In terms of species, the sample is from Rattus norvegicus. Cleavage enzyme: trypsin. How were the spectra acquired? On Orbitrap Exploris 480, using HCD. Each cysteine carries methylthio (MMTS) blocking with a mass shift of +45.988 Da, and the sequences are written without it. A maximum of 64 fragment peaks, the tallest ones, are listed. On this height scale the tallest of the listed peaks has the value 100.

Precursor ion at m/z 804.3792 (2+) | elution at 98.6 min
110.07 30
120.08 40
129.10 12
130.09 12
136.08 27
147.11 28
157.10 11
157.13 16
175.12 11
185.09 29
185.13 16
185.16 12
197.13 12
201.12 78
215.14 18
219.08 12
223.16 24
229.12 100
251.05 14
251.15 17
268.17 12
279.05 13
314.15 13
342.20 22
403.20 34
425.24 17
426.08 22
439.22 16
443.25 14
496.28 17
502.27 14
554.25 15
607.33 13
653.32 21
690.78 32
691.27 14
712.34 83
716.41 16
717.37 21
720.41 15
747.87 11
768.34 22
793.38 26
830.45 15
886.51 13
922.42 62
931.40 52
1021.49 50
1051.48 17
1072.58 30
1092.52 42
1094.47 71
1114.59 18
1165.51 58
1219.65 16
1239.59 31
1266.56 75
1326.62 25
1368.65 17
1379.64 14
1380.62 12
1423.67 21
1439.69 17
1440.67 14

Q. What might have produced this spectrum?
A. DLLTAYYDVDYEK (very high, 99%)

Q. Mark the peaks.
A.
- 129.10: y1-H2O
- 130.09: y1-NH3
- 136.08: Imm-Y
- 147.11: y1
- 201.12: a2
- 229.12: b2
- 342.20: b3
- 425.24: b4-H2O
- 439.22: y3
- 443.25: b4
- 496.28: b5-H2O
- 554.25: y4
- 653.32: y5
- 768.34: y6
- 931.40: y7
- 1094.47: y8
- 1165.51: y9
- 1266.56: y10
- 1379.64: y11
Likely co-fragmented peptide: IAPSFAVESMEDALK [z=2] - b2 185.13, y7 793.38, y8 922.42, y9 1021.49, y10 1092.52, y11 1239.59, y12 1326.62, y13 1423.67